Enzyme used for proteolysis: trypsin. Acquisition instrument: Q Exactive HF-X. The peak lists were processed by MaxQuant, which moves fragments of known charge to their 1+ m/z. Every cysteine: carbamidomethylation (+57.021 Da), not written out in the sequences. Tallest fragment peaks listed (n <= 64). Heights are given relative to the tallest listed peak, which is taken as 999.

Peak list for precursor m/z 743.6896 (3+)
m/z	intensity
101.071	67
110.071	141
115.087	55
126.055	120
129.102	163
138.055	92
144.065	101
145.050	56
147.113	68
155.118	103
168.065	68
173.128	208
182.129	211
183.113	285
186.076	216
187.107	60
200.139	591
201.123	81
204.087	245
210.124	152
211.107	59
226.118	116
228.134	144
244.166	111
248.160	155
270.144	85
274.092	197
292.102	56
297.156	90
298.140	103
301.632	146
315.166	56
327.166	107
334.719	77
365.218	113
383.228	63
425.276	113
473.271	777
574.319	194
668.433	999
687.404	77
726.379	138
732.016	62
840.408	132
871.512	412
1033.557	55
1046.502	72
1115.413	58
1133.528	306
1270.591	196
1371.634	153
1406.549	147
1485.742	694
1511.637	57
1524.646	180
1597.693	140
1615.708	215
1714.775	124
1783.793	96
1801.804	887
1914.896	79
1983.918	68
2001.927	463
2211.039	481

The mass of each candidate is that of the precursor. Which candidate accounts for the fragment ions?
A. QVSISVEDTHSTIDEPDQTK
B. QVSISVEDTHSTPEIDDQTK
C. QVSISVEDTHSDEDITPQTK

Candidate C: QVSISVEDTHSDEDITPQTK.

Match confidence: secure
Fragment ions: 147.113 = y1; 248.160 = y2; 473.271 = y4; 574.319 = y5; 687.404 = y6; 1046.502 = y9; 1133.528 = y10; 1270.591 = y11; 1371.634 = y12; 1615.708 = y14; 1714.775 = y15; 1801.804 = y16; 1914.896 = y17; 2001.927 = y18; 228.134 = b2; 315.166 = b3; 129.102 = y1-H2O; 1597.693 = y14-H2O; 1783.793 = y16-H2O; 1983.918 = y18-H2O; 210.124 = b2-H2O; 211.107 = b2-NH3; 297.156 = b3-H2O; 298.140 = b3-NH3; 840.408 = b8-H2O; 1524.646 = b14-H2O; 101.071 = a1; 200.139 = a2; 173.128 = int SI-CO; 183.113 = int SI-H2O; 187.107 = int VS; 201.123 = int SI; 226.118 = int PQ; 327.166 = int TPQ; 110.071 = immonium H